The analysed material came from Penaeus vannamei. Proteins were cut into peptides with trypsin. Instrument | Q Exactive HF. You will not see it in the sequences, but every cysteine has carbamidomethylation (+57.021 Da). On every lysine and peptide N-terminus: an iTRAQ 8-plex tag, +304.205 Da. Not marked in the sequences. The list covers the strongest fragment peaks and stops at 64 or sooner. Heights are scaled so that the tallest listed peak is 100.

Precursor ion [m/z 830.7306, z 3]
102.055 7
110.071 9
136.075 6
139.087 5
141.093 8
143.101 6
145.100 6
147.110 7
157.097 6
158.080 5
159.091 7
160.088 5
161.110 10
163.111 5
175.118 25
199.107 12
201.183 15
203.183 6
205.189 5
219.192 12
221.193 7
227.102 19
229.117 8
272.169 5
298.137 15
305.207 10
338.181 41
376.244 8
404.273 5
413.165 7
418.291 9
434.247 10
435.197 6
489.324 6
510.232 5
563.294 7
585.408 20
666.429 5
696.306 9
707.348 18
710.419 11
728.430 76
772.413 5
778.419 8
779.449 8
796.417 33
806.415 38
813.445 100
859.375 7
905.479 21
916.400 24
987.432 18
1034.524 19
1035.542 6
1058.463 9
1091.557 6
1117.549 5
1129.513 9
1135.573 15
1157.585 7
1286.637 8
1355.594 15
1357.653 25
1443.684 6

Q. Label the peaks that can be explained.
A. 175.118 -> y1, 338.181 -> y2, 510.232 -> y4, 696.306 -> y5, 859.375 -> y6, 987.432 -> y8, 1058.463 -> y9, 1355.594 -> y12, 563.294 -> b2, 707.348 -> b4, 806.415 -> b5, 905.479 -> b6, 1034.524 -> b7, 1135.573 -> b8, 435.197 -> y3-H2O, 778.419 -> a5, 298.137 -> internal-PEA, 102.055 -> imm. E, 136.075 -> imm. Y, 159.091 -> imm. W

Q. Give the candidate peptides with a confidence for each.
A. EESGVVETPEAAAGYWGDYR
Estimated probability: 0.99